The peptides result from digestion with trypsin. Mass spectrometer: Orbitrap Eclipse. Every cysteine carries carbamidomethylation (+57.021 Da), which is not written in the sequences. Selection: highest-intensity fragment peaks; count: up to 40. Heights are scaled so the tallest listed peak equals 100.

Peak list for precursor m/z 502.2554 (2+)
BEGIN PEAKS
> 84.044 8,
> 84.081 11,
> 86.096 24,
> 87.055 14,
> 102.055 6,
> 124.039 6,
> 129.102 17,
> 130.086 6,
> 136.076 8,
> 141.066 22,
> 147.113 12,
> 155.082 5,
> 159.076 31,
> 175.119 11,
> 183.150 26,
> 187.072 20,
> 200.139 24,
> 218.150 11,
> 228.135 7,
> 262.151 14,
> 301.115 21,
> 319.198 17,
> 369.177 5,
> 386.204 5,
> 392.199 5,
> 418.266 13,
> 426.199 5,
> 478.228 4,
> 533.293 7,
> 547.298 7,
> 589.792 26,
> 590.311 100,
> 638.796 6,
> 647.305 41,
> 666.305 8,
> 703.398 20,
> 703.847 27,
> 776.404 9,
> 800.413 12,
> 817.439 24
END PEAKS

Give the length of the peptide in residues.
Its length is 10 residues.

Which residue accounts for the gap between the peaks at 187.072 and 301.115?
That is a gap of 114.043, so it matches asparagine (N) (residue mass 114.043).

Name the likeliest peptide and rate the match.
1. GENIGDVTAK (0.99)

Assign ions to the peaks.
y6: 590.311
a2: 159.076
imm(L/I): 86.096
y2-H2O: 200.139
y8: 817.439
b3: 301.115
y7: 703.398
b2: 187.072
y3: 319.198
y1-H2O: 129.102
imm(N): 87.055
y4: 418.266
y1: 147.113
y8-NH3: 800.413
y2: 218.150
imm(K-NH3): 84.081
imm(E-H2O): 84.044
y5: 533.293
NI internal: 228.135
y1-NH3: 130.086
imm(E): 102.055

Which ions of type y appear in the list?
y1, y2, y3, y4, y5, y6, y7 and y8.

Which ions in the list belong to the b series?
b2 and b3.